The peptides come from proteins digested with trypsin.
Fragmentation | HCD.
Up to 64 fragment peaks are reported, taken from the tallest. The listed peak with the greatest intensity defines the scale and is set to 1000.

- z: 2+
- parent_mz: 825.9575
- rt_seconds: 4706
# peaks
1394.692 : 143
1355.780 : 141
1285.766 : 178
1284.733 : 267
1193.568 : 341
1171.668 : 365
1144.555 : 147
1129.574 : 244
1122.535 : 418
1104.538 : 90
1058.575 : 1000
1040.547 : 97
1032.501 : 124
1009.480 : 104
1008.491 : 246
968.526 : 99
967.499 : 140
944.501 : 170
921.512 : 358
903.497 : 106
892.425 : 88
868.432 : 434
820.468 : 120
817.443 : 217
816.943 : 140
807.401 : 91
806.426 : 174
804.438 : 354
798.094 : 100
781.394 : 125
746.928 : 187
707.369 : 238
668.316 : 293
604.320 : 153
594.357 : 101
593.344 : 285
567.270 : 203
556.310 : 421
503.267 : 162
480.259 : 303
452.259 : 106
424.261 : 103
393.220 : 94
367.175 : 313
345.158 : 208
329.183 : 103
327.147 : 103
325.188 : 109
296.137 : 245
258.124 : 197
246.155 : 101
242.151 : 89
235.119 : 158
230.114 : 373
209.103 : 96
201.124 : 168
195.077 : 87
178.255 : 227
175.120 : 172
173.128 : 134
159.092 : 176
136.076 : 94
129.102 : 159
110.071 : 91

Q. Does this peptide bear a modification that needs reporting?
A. The answer is no.

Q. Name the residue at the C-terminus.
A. The residue is arginine (R).

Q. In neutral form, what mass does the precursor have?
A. Applying (m/z − 1.00728) × 2 yields 1649.900 Da.

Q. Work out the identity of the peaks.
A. 175.120 -> y1 +R, 820.468 -> y7, 921.512 -> y8 +T, 1058.575 -> y9 +H, 1171.668 -> y10 +L, 1284.733 -> y11 +L, 1355.780 -> y12 +A, 746.928 -> y13 2+ +H, 296.137 -> b3 +TGH, 367.175 -> b4 +A, 480.259 -> b5 +L, 593.344 -> b6 +L, 903.497 -> y8-H2O, 452.259 -> y8-H2O 2+, 1040.547 -> y9-H2O, 816.943 -> parent-H2O 2+, 817.443 -> parent-NH3 2+, 110.071 -> Imm-H, 136.076 -> Imm-Y

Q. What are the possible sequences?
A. TGHALLHTLYGQALR
Confidence in the match: almost certain, 99%

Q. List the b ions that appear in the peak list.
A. b3, b4, b5 and b6.